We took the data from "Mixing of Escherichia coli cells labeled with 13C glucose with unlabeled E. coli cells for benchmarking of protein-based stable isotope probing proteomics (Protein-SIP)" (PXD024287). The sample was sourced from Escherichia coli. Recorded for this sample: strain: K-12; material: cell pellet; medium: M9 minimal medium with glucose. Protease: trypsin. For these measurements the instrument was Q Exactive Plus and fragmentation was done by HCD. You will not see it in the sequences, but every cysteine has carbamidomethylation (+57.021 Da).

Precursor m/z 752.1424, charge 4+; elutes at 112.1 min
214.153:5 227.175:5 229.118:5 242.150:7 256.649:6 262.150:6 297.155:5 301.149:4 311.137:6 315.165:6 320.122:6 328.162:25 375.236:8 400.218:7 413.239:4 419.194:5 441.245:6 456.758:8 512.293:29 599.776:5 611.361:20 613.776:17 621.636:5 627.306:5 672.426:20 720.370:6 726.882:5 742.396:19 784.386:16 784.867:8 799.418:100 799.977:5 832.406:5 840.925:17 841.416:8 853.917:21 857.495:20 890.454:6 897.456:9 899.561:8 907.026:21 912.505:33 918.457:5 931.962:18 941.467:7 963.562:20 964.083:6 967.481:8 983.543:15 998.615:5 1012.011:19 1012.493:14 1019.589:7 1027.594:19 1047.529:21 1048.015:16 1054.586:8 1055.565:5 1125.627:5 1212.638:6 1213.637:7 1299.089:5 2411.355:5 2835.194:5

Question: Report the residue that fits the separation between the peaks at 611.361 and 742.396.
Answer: Difference 131.035, in line with methionine (M) (residue mass 131.040).

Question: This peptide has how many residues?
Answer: 28 residues long.

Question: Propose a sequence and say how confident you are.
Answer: NSLDSVSDRDHVLELLSAAAIGMVHLSR, firm

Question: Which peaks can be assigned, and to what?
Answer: {"262.150": "y2", "375.236": "y3", "512.293": "y4", "256.649": "y4++", "611.361": "y5", "742.396": "y6", "799.418": "y7", "400.218": "y7++", "912.505": "y8", "456.758": "y8++", "983.543": "y9", "1054.586": "y10", "1125.627": "y11", "1212.638": "y12", "315.165": "b3", "613.776": "b11++", "784.386": "b14++", "840.925": "b15++", "897.456": "b16++", "1012.011": "b19++", "1047.529": "b20++", "297.155": "b3-H2O", "832.406": "b15-NH3++", "931.962": "b17-H2O++", "967.481": "b18-H2O++", "227.175": "int. LL", "229.118": "int. LD", "242.150": "int. AIG", "301.149": "int. SAAA", "1213.637": "y12 13C"}

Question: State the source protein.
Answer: Argininosuccinate lyase (argH, Q8X730), residues 224 to 251.

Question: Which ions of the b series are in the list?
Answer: b3, b11, b14, b15, b16, b19 and b20.

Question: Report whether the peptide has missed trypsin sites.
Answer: After R9; 1 in total.